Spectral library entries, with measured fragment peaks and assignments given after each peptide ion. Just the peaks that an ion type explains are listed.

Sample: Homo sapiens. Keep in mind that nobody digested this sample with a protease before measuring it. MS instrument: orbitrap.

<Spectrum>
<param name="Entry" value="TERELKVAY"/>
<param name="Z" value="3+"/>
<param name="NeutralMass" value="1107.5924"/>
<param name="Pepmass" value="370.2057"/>
<masses>136.076 182.082 84.081 86.097 1108.608 253.119 112.088 629.326 1007.555 757.417 203.103 419.744 102.056 601.330 611.313 516.243</masses>
<heights>100 51 31 29 27 11 8 8 8 6 5 4 4 4 4 3</heights>
<annotation>"imm(Y)" "y1" "imm(K-NH3)" "imm(L/I)" "precursor" "y2" "imm(R-NH3)" "b5" "y8" "b6" "a2" "b7-H2O++" "imm(E)" "a5" "b5-H2O" "b4"</annotation>
</Spectrum>
Certainty: 0.99

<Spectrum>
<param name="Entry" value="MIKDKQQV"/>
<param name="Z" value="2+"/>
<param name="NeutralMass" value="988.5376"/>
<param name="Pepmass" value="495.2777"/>
<masses>217.138 745.422 104.054 84.082 989.548 617.327 86.097 858.505 728.396 72.081 228.135 84.045 101.071 229.119 727.407 244.130 356.193 502.299 744.412 488.256 600.298 246.145 841.478 726.398 118.087 357.178 364.701 242.187 616.350 374.205</masses>
<heights>100 68 33 32 16 15 14 13 12 10 8 7 7 5 5 4 4 4 4 4 3 3 3 3 3 3 3 2 2 2</heights>
<annotation>"a2" "y6" "imm(M)" "imm(K-NH3)" "precursor" "y5" "imm(L/I)" "y7" "y6-NH3" "imm(V)" "y2-H2O" "imm(Q-NH3)" "imm(Q)" "y2-NH3" "y6-H2O" "internal-KD" "y3-H2O" "y4" "b6" "b4" "y5-NH3" "y2" "y7-NH3" "b6-H2O" "y1" "y3-NH3" "y6-NH3++" "internal-IK" "b5" "y3"</annotation>
</Spectrum>
Certainty: 0.99

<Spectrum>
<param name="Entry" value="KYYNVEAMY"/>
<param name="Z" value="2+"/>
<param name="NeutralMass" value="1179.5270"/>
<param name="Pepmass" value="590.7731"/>
<masses>182.082 104.053 136.076 868.420 84.082 797.380 313.122 668.340 102.056 175.090 999.451 203.084 278.114 651.318 780.366 569.270 540.245 437.222 441.178 455.224 506.220 229.117 343.160 84.045</masses>
<heights>100 89 80 38 26 20 18 18 13 8 5 4 4 4 4 3 3 3 3 2 2 2 2 2</heights>
<annotation>"y1" "imm(M)" "imm(Y)" "b7" "imm(K-NH3)" "b6" "y2" "b5" "imm(E)" "internal-AM-CO" "b8" "internal-AM" "internal-YN" "b5-NH3" "b6-NH3" "b4" "internal-YYNV" "b3-H2O" "internal-YYN" "b3" "internal-YNVE" "internal-VE" "internal-NVE" "imm(E-H2O)"</annotation>
</Spectrum>
Certainty: 0.99

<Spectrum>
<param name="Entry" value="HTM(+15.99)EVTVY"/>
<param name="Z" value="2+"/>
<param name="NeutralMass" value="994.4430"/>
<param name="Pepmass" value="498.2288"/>
<masses>697.296 72.082 182.081 136.076 586.264 715.310 515.191 614.258 239.114 110.071 281.150 796.363 358.156 173.129 74.061 201.123 814.363 451.192 550.260 386.145 687.315 487.197 307.634 258.099</masses>
<heights>100 90 81 51 25 25 24 20 11 10 10 10 9 8 5 4 3 3 3 3 2 2 2 2</heights>
<annotation>"b6-H2O" "imm(V)" "y1" "imm(Y)" "a5" "b6" "b4" "b5" "b2" "imm(H)" "y2" "b7-H2O" "b6++" "internal-VT-CO" "imm(T)" "internal-VT" "b7" "b4-CH4SO" "b5-CH4SO" "b3" "a6" "a4" "b5++" "b4++"</annotation>
</Spectrum>
Certainty: 0.99